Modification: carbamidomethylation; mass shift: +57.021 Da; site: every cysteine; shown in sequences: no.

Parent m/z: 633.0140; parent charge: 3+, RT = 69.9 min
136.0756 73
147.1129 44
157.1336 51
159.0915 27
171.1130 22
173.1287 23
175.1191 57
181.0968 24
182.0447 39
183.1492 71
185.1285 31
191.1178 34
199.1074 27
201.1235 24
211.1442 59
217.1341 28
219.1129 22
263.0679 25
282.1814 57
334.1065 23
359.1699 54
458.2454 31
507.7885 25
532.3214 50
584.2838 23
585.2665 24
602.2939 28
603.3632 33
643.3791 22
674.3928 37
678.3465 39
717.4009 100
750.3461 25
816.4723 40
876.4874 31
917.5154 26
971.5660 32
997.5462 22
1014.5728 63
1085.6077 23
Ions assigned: 175.1191 -> y1; 282.1814 -> internal PIA; 359.1699 -> internal PFN; 507.7885 -> y9++; 532.3214 -> y4; 584.2838 -> b6-H2O; 585.2665 -> b6-NH3; 602.2939 -> b6; 603.3632 -> y5; 717.4009 -> y6; 816.4723 -> y7; 917.5154 -> y8; 997.5462 -> y9-NH3; 1014.5728 -> y9; 1085.6077 -> y10
Top candidate: GSPFNVPIAPTVNASK[Carbamyl]VR
Conf.: probable
Mods: carbamylation on K16; Elemental formula: C84H137N25O25; Monoisotopic mass: 1896.0217 Da; Matched intensity: 42%; Source protein: Uncharacterized protein (DPMN_118122, A0A9D4JN80); Stretches of unproven order: G1-V6, P7-I8, S15-V17

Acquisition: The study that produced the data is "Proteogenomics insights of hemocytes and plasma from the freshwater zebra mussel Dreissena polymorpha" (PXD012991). The origin of the sample is Dreissena polymorpha. Digestion of the proteins employed trypsin. The instrument in this experiment was Q Exactive.